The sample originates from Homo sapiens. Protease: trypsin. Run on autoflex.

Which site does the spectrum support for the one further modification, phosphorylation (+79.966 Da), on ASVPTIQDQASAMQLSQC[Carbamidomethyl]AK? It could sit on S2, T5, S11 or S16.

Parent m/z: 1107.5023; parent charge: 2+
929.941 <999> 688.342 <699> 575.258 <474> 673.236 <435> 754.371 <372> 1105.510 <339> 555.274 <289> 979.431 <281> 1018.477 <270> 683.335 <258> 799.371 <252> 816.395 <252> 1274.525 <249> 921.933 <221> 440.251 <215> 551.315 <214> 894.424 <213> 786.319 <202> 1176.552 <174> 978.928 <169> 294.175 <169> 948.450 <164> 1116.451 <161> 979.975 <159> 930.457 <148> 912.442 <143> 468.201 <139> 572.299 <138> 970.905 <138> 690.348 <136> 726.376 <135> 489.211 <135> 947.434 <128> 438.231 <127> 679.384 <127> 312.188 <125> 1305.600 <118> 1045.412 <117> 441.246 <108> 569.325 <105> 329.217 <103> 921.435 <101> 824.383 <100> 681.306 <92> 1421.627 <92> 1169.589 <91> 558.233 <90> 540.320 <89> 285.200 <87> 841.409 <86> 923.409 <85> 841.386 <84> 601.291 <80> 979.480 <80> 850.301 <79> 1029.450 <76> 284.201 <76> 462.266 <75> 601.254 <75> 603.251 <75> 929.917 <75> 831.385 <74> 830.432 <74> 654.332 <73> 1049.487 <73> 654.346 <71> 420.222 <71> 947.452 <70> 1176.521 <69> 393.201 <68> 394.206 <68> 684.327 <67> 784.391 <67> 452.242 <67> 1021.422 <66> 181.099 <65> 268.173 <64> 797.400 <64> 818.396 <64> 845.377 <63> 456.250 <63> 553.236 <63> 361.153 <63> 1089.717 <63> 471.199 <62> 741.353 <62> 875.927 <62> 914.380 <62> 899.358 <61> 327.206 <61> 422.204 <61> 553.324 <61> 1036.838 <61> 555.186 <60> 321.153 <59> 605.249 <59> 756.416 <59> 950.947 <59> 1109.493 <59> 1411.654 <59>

Site assignment: S16 (ASVPTIQDQASAMQLS[Phospho]QC[Carbamidomethyl]AK). It is S16, and not S11, that fits y5 at 673.236, y6 at 786.319 and y9 at 1116.451. With the modification on S16 there is a fit to y5 at 673.236, y6 at 786.319 and y11 at 1274.525; with it on T5 there is not. Fits S16, not S2: y5 at 673.236, y6 at 786.319 and y11 at 1274.525.

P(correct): 99%
Peak identities:
y3-NH3	361.153
b5-H2O	438.231
int PTIQ	440.251
b5	456.250
y4-NH3	489.211
b6-H2O	551.315
int PTIQD	555.274
b6	569.325
y5-H3PO4	575.258
y5	673.236
b7-H2O	679.384
int PTIQDQ	683.335
y6-H3PO4	688.342
y6	786.319
y7-H3PO4	816.395
y7	914.380
y17-H3PO4++	929.941
y8-H3PO4	947.452
y17++	978.928
y17++ isotope	979.431
y18-H3PO4++	979.480
y18-H3PO4++ isotope	979.975
y9-H3PO4	1018.477
y8	1045.412
y10-H3PO4	1105.510
y9	1116.451
b12	1169.589
y11-H3PO4	1176.552
y11	1274.525
b14-NH3	1411.654